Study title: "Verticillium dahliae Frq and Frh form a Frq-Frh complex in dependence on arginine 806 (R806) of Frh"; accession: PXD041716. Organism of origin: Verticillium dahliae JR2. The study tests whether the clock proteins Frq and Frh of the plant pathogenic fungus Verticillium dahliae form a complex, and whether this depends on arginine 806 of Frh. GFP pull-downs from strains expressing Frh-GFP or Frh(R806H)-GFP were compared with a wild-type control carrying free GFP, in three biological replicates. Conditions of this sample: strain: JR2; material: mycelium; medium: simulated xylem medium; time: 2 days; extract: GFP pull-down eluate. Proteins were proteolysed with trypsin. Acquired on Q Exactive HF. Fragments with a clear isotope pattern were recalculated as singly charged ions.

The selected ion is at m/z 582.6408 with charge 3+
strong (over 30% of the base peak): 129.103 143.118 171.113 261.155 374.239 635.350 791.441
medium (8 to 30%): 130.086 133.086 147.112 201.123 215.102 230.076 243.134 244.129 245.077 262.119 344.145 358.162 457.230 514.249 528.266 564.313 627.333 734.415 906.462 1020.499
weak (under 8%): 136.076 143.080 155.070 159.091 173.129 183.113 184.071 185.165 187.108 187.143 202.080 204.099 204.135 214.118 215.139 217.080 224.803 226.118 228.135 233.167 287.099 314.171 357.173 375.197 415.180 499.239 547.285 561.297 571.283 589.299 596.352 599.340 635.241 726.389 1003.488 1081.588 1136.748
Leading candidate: AVVDELVNDGVAW[Trp->Kynurenin]INK
Confidence: 90%
PTMs: oxidation to kynurenine on W13 | Monoisotopic mass: 1744.8996 Da | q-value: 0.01 | Species: Verticillium dahliae | Observed mass: 1744.901 Da | Order taken from the database: A1-V2, V3-E5
Interpreted peaks: 129.10 (y1-H2O), 130.09 (y1-NH3), 143.12 (a2), 147.11 (y1), 159.09 (Imm-W), 171.11 (b2), 187.11 (int(VD-CO)), 202.08 (int(ND-CO)), 214.12 (int(VN)), 215.10 (int(VD)), 215.14 (int(EL-CO)), 217.08 (int(DE-CO)), 228.14 (int(IN)), 230.08 (int(ND)), 243.13 (int(EL)), 244.13 (y2-NH3), 245.08 (int(DE)), 261.16 (y2), 262.12 (int(AW[Trp->Kynurenin])), 287.10 (int(NDG)), 314.17 (int(VVD)), 344.15 (int(VDE)), 358.16 (int(DEL)), 374.24 (y3), 457.23 (int(VDEL)), 514.25 (b5), 547.29 (y4-NH3), 564.31 (y4), 599.34 (a6), 627.33 (b6), 635.35 (y5), 734.42 (y6), 791.44 (y7), 906.46 (y8), 1003.49 (y9-NH3), 1020.50 (y9)